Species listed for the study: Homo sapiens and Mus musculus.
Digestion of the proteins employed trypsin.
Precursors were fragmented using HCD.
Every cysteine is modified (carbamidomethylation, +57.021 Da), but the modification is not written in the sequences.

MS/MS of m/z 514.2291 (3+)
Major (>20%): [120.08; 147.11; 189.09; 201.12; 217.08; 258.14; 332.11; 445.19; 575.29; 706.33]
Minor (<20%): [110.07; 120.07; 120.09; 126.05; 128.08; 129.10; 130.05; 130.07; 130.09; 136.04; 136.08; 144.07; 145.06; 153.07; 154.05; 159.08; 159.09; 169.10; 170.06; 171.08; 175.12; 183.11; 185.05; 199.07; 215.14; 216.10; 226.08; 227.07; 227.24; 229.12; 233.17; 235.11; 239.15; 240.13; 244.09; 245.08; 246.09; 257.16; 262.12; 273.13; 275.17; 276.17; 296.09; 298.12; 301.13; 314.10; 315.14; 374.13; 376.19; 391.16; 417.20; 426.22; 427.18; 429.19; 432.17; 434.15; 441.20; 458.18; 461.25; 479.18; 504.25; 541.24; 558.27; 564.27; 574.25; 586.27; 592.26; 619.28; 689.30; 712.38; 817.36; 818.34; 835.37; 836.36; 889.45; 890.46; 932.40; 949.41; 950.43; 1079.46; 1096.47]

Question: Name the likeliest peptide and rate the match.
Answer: SEDLFNEMNWQK (0.99)

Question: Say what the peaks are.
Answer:
* 147.11 = y1
* 275.17 = y2
* 461.25 = y3
* 575.29 = y4
* 706.33 = y5
* 835.37 = y6
* 949.41 = y7
* 1096.47 = y8
* 217.08 = b2
* 332.11 = b3
* 445.19 = b4
* 592.26 = b5
* 129.10 = y1-H2O
* 130.09 = y1-NH3
* 257.16 = y2-H2O
* 258.14 = y2-NH3
* 558.27 = y4-NH3
* 689.30 = y5-NH3
* 817.36 = y6-H2O
* 818.34 = y6-NH3
* 932.40 = y7-NH3
* 1079.46 = y8-NH3
* 199.07 = b2-H2O
* 314.10 = b3-H2O
* 427.18 = b4-H2O
* 574.25 = b5-H2O
* 189.09 = a2
* 417.20 = a4
* 201.12 = internal DL-CO
* 216.10 = internal NE-CO
* 226.08 = internal NE-H2O
* 227.07 = internal ED-H2O
* 229.12 = internal DL
* 244.09 = internal NE
* 245.08 = internal ED
* 246.09 = internal MN
* 262.12 = internal FN
* 273.13 = internal NW-CO
* 301.13 = internal NW
* 315.14 = internal WQ
* 391.16 = internal FNE
* 429.19 = internal NWQ
* 432.17 = internal MNW
* 504.25 = internal LFNE
* 120.08 = immonium F
* 159.09 = immonium W